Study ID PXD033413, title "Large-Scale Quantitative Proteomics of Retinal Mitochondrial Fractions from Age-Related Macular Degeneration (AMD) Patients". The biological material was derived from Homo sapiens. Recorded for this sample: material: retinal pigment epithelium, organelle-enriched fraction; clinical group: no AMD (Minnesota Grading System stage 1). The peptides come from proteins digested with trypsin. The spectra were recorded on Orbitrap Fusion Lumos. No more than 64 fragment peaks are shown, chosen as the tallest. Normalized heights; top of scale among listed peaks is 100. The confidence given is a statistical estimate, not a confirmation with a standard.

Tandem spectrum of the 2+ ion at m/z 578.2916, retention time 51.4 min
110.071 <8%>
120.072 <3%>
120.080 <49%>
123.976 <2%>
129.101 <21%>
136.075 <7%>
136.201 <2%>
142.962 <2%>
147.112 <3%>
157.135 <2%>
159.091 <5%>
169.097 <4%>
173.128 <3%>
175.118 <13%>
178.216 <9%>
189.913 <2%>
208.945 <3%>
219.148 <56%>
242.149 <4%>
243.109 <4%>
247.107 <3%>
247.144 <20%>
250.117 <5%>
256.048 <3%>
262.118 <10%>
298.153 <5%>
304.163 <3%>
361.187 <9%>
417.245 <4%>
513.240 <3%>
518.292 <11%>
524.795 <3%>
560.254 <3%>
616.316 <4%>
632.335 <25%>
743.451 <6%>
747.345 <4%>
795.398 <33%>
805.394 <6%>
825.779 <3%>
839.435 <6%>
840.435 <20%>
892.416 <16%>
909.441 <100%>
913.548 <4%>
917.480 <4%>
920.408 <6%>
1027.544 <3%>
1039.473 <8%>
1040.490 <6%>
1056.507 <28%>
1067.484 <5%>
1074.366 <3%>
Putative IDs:
* VFNYNTLER (very high, 99%)
Modifications: none; Molecular formula: C52H78N14O16; Precursor mass error: -2.9 ppm; Matched intensity: 68%; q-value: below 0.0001; Measured neutral mass: 1154.569 Da
Assigned peaks: 175.118: y1 | 304.163: y2 | 417.245: y3 | 518.292: y4 | 632.335: y5 | 795.398: y6 | 909.441: y7 | 1056.507: y8 | 247.144: b2 | 361.187: b3 | 892.416: y7-NH3 | 1039.473: y8-NH3 | 219.148: a2 | 262.118: int(FN) | 120.080: imm(F) | 136.075: imm(Y)